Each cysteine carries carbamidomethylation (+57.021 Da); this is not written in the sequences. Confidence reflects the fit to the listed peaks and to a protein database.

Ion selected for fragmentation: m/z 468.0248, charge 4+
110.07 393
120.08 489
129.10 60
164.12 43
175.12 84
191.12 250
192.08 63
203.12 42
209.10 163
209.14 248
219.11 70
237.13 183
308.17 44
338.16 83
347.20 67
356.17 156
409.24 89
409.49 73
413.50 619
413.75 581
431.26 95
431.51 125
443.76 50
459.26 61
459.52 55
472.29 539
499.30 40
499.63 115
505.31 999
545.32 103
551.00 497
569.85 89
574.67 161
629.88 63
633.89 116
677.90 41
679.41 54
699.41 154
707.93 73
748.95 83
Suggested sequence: FAHVMKLRQAALRTAR, 90%
Modified residues: none
Formula: C82H141N29O19S
Calculated mass: 1868.0679 Da
Protein: Procollagen galactosyltransferase 2 (COLGALT2, Q8IYK4)
Taxon: Homo sapiens
Measured neutral mass: 1868.070 Da
Assigned peaks:
110.07 393 imm H
120.08 489 imm F
129.10 60 unassigned
164.12 43 unassigned
175.12 84 y1+
191.12 250 a2+
192.08 63 unassigned
203.12 42 unassigned
209.10 163 int(AH)
209.14 248 int(HV-CO)
219.11 70 b2+
237.13 183 int(HV)
308.17 44 int(AHV)
338.16 83 b3-H2O+
347.20 67 y3+
356.17 156 b3+
409.24 89 unassigned
409.49 73 unassigned
413.50 619 y14++++
413.75 581 y14++++ iso1
431.26 95 y15++++
431.51 125 y15++++ iso1
443.76 50 y8++
459.26 61 unassigned
459.52 55 unassigned
472.29 539 y12+++
499.30 40 unassigned
499.63 115 unassigned
505.31 999 y13+++
545.32 103 unassigned
551.00 497 y14+++
569.85 89 y10-NH3++
574.67 161 y15+++
629.88 63 unassigned
633.89 116 y11-NH3++
677.90 41 unassigned
679.41 54 unassigned
699.41 154 y12-NH3++
707.93 73 y12++
748.95 83 y13-NH3++

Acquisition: This one is from Homo sapiens. Proteolysis: trypsin. Fragmentation method: HCD.